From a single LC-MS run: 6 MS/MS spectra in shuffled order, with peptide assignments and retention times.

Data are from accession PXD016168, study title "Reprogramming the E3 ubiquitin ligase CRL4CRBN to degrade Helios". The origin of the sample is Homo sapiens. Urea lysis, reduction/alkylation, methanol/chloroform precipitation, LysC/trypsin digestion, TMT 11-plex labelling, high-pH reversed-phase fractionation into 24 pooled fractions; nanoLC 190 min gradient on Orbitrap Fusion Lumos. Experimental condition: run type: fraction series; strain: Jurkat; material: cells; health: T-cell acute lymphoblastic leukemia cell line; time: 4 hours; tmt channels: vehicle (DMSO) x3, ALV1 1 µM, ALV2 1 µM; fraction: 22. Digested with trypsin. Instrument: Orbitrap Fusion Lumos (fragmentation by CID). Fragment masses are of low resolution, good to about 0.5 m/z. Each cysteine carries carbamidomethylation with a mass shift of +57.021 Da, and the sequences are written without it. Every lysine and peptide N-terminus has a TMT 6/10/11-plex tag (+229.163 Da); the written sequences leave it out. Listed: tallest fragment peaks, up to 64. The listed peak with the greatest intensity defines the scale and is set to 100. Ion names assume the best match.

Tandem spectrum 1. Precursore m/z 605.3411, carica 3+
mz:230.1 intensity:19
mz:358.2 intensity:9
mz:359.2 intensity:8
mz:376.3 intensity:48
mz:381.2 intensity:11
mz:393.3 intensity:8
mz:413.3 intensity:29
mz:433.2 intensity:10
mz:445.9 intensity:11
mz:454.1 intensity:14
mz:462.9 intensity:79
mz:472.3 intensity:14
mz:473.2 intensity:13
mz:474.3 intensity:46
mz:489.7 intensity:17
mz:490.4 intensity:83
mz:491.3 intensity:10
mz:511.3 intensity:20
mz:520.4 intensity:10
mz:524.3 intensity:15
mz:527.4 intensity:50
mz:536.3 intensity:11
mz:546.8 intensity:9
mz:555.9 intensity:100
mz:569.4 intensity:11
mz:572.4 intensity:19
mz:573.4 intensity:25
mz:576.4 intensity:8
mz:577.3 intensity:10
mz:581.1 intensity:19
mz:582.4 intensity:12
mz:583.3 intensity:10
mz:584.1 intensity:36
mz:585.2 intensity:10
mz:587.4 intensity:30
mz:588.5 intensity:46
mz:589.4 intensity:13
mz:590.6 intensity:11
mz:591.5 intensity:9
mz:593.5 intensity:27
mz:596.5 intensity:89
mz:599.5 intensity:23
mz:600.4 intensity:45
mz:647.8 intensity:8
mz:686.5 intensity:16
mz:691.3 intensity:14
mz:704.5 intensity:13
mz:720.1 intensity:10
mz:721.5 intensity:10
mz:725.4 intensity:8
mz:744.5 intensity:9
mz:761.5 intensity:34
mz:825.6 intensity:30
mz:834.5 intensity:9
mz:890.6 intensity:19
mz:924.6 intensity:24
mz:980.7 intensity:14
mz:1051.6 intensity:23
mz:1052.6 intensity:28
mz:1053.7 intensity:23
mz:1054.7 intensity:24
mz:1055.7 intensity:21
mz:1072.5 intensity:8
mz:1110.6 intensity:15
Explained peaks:
y1: 376.3
y2: 490.4
y4: 704.5
y5: 761.5
y6: 890.6
y6²⁺: 445.9
b3: 600.4
b5: 825.6
b6: 924.6
b6²⁺: 462.9
b7²⁺: 527.4
b8: 1110.6
b8²⁺: 555.9
y3-H2O: 587.4
y5-NH3: 744.5
b3-H2O: 582.4
b9-H2O²⁺: 596.5
a3: 572.4
y2 M+1: 491.3
Proposed sequence: ELQPQVEGVDNK
Confidence: firm
Runners-up: nothing close
Recorded at 63.9 min

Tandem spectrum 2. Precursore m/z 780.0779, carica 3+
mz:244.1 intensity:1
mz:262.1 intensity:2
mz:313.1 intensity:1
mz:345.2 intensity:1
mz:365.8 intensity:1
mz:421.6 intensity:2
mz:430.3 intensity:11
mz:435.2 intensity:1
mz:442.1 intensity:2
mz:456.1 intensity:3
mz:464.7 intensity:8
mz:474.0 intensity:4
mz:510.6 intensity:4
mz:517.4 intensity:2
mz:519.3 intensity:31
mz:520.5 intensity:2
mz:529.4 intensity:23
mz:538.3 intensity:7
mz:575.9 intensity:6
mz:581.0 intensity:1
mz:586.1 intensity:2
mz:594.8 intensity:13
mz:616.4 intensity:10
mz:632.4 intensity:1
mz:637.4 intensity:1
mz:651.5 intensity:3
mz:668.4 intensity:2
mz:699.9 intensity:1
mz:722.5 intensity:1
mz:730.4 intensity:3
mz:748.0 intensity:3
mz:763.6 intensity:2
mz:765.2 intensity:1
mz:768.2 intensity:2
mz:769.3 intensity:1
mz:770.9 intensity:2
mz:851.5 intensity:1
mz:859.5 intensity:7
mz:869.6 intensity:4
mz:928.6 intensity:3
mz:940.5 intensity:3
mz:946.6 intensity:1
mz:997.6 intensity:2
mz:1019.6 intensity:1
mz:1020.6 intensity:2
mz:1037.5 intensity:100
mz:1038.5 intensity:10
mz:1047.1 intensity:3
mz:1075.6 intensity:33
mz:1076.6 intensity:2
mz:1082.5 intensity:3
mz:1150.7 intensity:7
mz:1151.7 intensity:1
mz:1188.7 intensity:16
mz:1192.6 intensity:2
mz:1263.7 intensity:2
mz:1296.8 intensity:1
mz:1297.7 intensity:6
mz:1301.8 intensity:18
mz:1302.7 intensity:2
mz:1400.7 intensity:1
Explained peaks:
y6: 668.4
y8: 869.6
y9: 940.5
y10: 1037.5
y10²⁺: 519.3
y11: 1150.7
y11²⁺: 575.9
y12: 1263.7
b4: 616.4
b5: 730.4
b6: 859.5
b6²⁺: 430.3
b7²⁺: 474.0
b8: 1075.6
b8²⁺: 538.3
b9: 1188.7
b9²⁺: 594.8
b10: 1301.8
b18²⁺: 1047.1
b19²⁺: 1082.5
b7-H2O: 928.6
b8-H2O²⁺: 529.4
y10 M+1: 1038.5
b8 M+1: 1076.6
y11 M+1: 1151.7
b10 M+1: 1302.7
Proposed sequence: SSLVNESEIIPASNGHEVAR
Confidence: firm
Runners-up: nothing close
Recorded at 77.9 min

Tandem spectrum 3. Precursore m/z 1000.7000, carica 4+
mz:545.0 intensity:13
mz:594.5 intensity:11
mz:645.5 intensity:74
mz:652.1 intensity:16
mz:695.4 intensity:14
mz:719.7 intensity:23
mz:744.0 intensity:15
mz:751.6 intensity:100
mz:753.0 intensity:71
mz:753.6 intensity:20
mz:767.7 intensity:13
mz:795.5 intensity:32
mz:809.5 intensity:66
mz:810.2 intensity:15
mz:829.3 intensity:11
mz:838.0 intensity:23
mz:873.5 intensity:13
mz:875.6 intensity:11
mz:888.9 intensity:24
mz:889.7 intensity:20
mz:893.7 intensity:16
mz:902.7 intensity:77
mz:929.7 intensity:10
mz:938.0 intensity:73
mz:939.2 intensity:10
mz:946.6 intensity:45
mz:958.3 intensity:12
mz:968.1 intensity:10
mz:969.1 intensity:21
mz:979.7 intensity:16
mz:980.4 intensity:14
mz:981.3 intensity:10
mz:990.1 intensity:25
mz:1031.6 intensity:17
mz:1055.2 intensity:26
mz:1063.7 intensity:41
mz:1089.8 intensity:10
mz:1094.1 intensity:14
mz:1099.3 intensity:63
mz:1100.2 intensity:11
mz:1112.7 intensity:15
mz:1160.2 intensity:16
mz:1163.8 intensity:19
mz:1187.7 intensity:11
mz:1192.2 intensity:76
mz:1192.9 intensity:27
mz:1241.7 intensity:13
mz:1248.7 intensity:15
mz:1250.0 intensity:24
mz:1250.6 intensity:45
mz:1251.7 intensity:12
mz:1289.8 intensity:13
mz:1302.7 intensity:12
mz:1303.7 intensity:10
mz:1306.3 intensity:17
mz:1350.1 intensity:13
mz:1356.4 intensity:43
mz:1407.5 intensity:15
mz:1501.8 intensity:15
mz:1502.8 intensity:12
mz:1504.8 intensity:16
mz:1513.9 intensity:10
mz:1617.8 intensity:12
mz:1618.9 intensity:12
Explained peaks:
y5: 875.6
y9²⁺: 645.5
y11: 1501.8
y11²⁺: 751.6
y13²⁺: 888.9
y14²⁺: 946.6
y15²⁺: 990.1
y16²⁺: 1063.7
y17²⁺: 1099.3
y18²⁺: 1163.8
y19²⁺: 1192.2
y20²⁺: 1248.7
y21²⁺: 1306.3
y23²⁺: 1407.5
y26²⁺: 1513.9
b5: 873.5
b7: 1031.6
b8²⁺: 545.0
b9: 1187.7
b9²⁺: 594.5
b10: 1302.7
b10²⁺: 652.1
b11²⁺: 695.4
b12: 1504.8
b12²⁺: 753.0
b13: 1617.8
b13²⁺: 809.5
b14²⁺: 838.0
b15²⁺: 902.7
b16²⁺: 938.0
b18²⁺: 1055.2
b19²⁺: 1112.7
b20²⁺: 1192.9
b21²⁺: 1250.0
b23²⁺: 1356.4
y9 or b22-H2O²⁺: 1289.8
b10 M+1: 1303.7
y11 M+1: 1502.8
b13 M+1: 1618.9
Proposed sequence: IEHTYTGGVDSDLGEAM(+15.99)SDCDPDGPLM(+15.99)CHTTK
Confidence: firm
Runners-up: nothing close
Recorded at 82.9 min

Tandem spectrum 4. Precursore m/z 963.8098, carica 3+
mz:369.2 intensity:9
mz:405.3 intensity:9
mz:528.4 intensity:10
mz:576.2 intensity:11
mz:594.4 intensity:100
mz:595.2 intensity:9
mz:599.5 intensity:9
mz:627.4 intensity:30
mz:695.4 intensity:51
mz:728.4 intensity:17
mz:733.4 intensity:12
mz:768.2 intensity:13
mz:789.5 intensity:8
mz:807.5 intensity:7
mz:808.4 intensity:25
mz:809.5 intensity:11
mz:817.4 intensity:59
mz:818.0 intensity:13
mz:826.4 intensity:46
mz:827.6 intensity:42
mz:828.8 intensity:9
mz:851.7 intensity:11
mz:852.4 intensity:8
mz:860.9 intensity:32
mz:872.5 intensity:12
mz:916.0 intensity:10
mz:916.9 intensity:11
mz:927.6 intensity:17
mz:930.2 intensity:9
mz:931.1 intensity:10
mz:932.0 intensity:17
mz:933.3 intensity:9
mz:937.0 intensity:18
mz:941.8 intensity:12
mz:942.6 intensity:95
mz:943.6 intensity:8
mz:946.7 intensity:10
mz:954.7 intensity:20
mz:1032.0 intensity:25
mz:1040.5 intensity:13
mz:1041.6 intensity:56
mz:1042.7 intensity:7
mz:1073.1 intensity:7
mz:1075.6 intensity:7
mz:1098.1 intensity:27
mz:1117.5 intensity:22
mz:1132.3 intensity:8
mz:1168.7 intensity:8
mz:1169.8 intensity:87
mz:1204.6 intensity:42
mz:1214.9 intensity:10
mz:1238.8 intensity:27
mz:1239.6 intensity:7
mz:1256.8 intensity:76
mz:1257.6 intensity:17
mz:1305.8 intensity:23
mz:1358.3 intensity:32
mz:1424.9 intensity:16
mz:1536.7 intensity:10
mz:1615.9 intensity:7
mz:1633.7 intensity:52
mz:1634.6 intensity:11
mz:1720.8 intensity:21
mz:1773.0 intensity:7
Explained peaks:
y3: 369.2
y5: 594.4
y6: 695.4
y7: 826.4
y9: 1117.5
y10: 1204.6
y11: 1305.8
y12²⁺: 733.4
y13: 1536.7
y14: 1633.7
y14²⁺: 817.4
y15: 1720.8
y15²⁺: 860.9
y18²⁺: 1032.0
y20²⁺: 1132.3
b3: 528.4
b4: 627.4
b5: 728.4
b7: 942.6
b8: 1041.6
b9: 1169.8
b10: 1256.8
b12: 1424.9
b15: 1773.0
b18²⁺: 1098.1
b23²⁺: 1358.3
y5-H2O: 576.2
y14-H2O: 1615.9
y16-H2O²⁺: 916.0
y7-H2O or y14-H2O²⁺: 808.4
y22²⁺ or b10-H2O: 1238.8
y5 M+1: 595.2
b7 M+1: 943.6
b8 M+1: 1042.7
b10 M+1: 1257.6
y14 M+1: 1634.6
Proposed sequence: ALNVTVDVQSPACTSYQMTPQGHR
Confidence: firm
Runners-up: nothing close
Recorded at 104.8 min

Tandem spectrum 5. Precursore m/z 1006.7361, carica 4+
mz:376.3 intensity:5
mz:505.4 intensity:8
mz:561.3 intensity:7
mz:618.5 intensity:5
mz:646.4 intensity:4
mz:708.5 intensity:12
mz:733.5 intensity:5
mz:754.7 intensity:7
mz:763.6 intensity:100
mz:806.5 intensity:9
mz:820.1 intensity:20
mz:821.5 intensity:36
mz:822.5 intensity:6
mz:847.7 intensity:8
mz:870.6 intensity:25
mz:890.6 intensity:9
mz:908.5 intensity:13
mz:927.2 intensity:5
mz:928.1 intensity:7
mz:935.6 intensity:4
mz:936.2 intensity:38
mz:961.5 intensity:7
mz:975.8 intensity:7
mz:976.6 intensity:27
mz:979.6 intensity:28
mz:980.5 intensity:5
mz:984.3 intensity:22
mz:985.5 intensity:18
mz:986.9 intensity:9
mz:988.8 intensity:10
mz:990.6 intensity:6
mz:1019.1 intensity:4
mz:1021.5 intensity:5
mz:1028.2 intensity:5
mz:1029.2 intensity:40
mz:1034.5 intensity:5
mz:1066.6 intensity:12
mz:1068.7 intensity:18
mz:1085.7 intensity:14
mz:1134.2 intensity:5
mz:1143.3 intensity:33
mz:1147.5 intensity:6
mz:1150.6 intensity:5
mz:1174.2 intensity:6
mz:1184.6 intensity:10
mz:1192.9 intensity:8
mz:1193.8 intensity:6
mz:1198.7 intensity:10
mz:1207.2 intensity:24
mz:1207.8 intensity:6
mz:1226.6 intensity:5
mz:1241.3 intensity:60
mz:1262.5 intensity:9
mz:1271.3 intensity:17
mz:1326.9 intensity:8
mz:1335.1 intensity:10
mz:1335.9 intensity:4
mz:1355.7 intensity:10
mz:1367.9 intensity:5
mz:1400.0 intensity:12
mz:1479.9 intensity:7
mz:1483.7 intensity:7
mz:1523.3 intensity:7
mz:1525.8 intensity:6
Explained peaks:
y1: 376.3
y2: 505.4
y3: 618.5
y4: 733.5
y11: 1525.8
y11²⁺: 763.6
y12²⁺: 820.1
y14²⁺: 936.2
y16²⁺: 1029.2
y17²⁺: 1085.7
y19²⁺: 1207.2
y20²⁺: 1271.3
y21²⁺: 1335.1
y22²⁺: 1400.0
y23²⁺: 1479.9
y23³⁺: 986.9
y24²⁺: 1523.3
b3: 561.3
b4: 708.5
b5: 821.5
b6: 908.5
b7: 979.6
b8: 1066.6
b9: 1226.6
b10: 1355.7
b11: 1483.7
b12²⁺: 806.5
b15²⁺: 984.3
b16²⁺: 1028.2
y15-H2O²⁺: 976.6
b7-H2O: 961.5
b16-H2O²⁺: 1019.1
b19-H2O²⁺: 1184.6
b20-H2O²⁺: 1241.3
y5 or y20³⁺: 847.7
y13²⁺ or b13²⁺: 870.6
b6-H2O or y21³⁺: 890.6
b17-H2O²⁺ or y26³⁺: 1068.7
y18²⁺ or b18²⁺: 1143.3
b5 M+1: 822.5
b7 M+1: 980.5
Proposed sequence: DSEFISASCEQQQDISVMTIPEHSDINDLEK
Confidence: firm
Runners-up: nothing close
Recorded at 167.2 min

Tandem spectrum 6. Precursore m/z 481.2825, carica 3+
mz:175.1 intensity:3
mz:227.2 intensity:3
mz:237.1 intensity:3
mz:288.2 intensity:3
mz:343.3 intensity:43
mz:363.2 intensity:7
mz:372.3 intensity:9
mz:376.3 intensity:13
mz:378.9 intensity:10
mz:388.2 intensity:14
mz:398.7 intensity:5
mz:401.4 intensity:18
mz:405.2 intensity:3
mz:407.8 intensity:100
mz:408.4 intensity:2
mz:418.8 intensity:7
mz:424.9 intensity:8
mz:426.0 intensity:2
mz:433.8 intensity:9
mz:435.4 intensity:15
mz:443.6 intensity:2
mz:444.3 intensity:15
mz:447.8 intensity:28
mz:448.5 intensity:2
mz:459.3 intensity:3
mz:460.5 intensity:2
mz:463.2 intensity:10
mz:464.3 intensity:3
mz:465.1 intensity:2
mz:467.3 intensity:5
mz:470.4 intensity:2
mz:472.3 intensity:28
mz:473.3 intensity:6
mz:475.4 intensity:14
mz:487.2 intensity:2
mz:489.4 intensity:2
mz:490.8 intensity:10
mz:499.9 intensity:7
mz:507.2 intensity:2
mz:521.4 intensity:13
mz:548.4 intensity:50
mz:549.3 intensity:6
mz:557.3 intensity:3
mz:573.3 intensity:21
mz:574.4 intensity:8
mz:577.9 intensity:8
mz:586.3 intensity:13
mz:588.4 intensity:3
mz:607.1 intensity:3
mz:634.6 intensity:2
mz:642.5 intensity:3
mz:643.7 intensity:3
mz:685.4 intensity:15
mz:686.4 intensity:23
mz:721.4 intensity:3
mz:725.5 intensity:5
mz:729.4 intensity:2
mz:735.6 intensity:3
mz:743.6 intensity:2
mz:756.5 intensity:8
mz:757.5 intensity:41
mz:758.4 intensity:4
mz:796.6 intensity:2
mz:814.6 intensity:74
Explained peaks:
y1: 175.1
y2: 288.2
y3: 401.4
y4: 548.4
y5: 685.4
y5²⁺: 343.3
y6: 756.5
y6²⁺: 378.9
y7²⁺: 435.4
y8²⁺: 499.9
y9²⁺: 557.3
y9³⁺: 372.3
b2: 444.3
b3: 573.3
b4: 686.4
b5: 757.5
b6²⁺: 447.8
b7²⁺: 521.4
b8²⁺: 577.9
b9²⁺: 634.6
y8-H2O²⁺: 490.8
precursor-H2O³⁺: 475.4
y4 M+1: 549.3
b3 M+1: 574.4
b5 M+1: 758.4
Proposed sequence: VDELAHFLLR
Confidence: firm
Runners-up: nothing close
Recorded at 176.6 min